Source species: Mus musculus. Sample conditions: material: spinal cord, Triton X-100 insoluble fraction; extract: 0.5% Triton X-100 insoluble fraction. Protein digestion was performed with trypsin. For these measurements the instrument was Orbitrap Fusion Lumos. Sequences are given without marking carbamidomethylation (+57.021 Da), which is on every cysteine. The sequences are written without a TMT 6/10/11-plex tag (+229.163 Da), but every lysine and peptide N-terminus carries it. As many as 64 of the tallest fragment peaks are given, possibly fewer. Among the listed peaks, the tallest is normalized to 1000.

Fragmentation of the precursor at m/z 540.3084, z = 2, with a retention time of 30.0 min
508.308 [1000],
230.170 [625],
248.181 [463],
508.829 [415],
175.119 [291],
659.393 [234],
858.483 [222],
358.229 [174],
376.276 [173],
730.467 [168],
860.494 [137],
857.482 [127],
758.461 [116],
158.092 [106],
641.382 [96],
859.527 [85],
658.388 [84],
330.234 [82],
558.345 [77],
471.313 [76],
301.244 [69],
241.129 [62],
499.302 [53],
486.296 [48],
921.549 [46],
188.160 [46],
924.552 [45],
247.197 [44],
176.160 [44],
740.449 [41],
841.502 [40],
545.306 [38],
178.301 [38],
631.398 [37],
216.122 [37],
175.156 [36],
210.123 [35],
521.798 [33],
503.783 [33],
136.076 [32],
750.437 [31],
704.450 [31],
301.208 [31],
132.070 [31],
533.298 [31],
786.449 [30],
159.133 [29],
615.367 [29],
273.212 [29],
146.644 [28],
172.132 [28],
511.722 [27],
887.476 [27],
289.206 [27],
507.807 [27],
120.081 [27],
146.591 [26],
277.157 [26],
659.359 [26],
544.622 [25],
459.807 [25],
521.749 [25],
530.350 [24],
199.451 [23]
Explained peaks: y1 +R (175.119), b1 +Q (358.229), b2 +L (471.313), b3 +S (558.345), b4 +T (659.393), b5 +V (758.461), y1-17 (158.092), y5-64 (545.306), y6-64 (658.388), b4-18 (641.382), b5-18 (740.449), b6-64 (841.502), a1 (330.234), a3 (530.350), a4 (631.398), a5 (730.467), parent-64^2 (508.308), cleaved tag (230.170)
Best match: QLSTVM[Oxidation]R
Chance of being right: 0.99
Modifications: oxidation on M6
Precursor error: +1.4 ppm
Matched intensity: 53%
From protein: Glia-derived nexin (Serpine2, Q07235)
Residues whose order the peaks leave open: none